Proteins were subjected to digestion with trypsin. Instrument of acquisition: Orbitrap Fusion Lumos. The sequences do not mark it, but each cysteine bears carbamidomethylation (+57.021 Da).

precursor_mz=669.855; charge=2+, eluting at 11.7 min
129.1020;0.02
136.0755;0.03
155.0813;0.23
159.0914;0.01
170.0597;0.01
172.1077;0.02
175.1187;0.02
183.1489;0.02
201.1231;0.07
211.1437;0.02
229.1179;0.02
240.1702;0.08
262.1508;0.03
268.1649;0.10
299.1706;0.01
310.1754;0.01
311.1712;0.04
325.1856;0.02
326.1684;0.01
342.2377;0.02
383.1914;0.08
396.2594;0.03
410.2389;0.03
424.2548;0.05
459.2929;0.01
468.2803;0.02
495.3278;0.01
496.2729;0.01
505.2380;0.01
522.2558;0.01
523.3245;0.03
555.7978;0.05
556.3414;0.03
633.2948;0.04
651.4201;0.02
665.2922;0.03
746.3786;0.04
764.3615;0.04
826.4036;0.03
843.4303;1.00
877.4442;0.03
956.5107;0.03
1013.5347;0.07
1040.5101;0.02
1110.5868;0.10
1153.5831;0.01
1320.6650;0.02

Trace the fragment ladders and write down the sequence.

Precursor record: m/z 669.855 | charge 2+ | neutral mass 1337.695 Da.

y-ion ladder, read starting at the C-terminus, from H2O plus a proton (19.018):
y1 175.1187: +156.1009 = R
y2 262.1508: +87.0321 = S
y4 505.2380: +243.0872 = perhaps D + Q, or E + N, or G + W (order unknown)
y5 633.2948: +128.0568 = Q
y6 746.3786: +113.0838 = L/I
y7 843.4303: +97.0517 = P
y8 956.5107: +113.0804 = L/I
y9 1013.5347: +57.0240 = G
y10 1110.5868: +97.0521 = P
From the last y ion to the whole peptide (MH+): 228.12 = perhaps D + L/I, or E + V (order unknown)

b ladder (N-terminus first), start = proton (1.007):
b2 229.1179: +228.1106 = perhaps D + L/I, or E + V, or M + P (order unknown)
b3 326.1684: +97.0505 = P
b4 383.1914: +57.0230 = G
b5 496.2729: +113.0815 = L/I

Sequence with mass gaps: [gap 228.1106]PGLPLQ[gap 243.0872]SR. Leu and Ile weigh the same, so both are written L.

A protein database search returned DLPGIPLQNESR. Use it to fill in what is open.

DL accounts for the 228.1106 gap (calc. 228.111).
NE accounts for the 243.0872 gap (calc. 243.086).
Whole peptide: calculated 1337.694 Da, measured 1337.695.

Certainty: near certain, 99%
Marked peaks: 175.1187 -> y1 | 262.1508 -> y2 | 505.2380 -> y4 | 633.2948 -> y5 | 746.3786 -> y6 | 843.4303 -> y7 | 956.5107 -> y8 | 1013.5347 -> y9 | 1110.5868 -> y10 | 555.7978 -> y10++ | 229.1179 -> b2 | 326.1684 -> b3 | 383.1914 -> b4 | 496.2729 -> b5 | 826.4036 -> y7-NH3 | 201.1231 -> a2 | 468.2803 -> a5 | 155.0813 -> PG internal | 183.1489 -> LP-CO internal | 211.1437 -> LP internal | 268.1649 -> LPG internal